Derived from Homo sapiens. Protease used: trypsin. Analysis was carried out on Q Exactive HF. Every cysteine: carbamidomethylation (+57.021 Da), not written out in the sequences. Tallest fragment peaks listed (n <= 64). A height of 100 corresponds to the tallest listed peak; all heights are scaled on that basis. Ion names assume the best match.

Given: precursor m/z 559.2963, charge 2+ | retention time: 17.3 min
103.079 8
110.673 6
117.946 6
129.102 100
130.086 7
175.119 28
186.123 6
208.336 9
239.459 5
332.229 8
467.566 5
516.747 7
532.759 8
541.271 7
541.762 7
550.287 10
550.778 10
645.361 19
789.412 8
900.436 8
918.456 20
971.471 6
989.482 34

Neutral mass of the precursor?
The m/z less the proton mass (1.00728), all multiplied by 2, is 1116.578 Da.

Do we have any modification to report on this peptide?
None to report.

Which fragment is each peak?
y3 at 332.23, y6 at 645.36, y8 at 789.41, y9 at 918.46, y10 at 989.48, b10 at 971.47, y1-18 at 129.10, y1-17 at 130.09, y9-18 at 900.44, precursor-18^2 at 550.29, precursor-17^2 at 550.78

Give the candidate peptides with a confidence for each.
#1 KAEGSPSEGKK: 0.99

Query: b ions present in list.
b10.

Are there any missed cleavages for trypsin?
The sequence shows 2: after K1 and K10.

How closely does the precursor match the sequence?
Expected m/z 559.2960; deviation +0.5 ppm.